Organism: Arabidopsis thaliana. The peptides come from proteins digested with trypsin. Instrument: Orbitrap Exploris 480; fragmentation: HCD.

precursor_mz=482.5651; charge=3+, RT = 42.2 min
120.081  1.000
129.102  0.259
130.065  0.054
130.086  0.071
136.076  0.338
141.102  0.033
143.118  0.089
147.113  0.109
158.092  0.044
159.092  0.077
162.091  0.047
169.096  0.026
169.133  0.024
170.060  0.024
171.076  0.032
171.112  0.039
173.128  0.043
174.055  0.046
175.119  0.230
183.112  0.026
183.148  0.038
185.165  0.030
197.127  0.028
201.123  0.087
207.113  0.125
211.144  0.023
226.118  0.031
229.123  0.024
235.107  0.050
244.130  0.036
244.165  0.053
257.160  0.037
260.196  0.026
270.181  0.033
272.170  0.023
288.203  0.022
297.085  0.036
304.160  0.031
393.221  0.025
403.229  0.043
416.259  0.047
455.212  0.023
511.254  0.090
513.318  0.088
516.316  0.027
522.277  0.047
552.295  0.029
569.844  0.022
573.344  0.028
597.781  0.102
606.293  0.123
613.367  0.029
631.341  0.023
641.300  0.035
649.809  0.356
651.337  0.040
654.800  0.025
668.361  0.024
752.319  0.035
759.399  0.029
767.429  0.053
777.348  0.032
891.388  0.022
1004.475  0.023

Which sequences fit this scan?
#1 FSW(kyn)LRDDEFAR, probability 0.90

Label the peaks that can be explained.
175.119 → y1
393.221 → y3
752.319 → y6
511.254 → y8++
606.293 → y9++
649.809 → y10++
235.107 → b2
158.092 → y1-NH3
891.388 → y7-NH3
1004.475 → y8-NH3
597.781 → y9-NH3++
641.300 → y10-NH3++
207.113 → a2
120.081 → imm. F
159.092 → imm. W

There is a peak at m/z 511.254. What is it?
m/z 511.254 is identified as y8++, representing the last 8 residues (LRDDEFAR), charge 2+.

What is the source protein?
Lipoxygenase 2, chloroplastic (LOX2, P38418), residues 392 to 402; it is shared, with other genes numbering 4.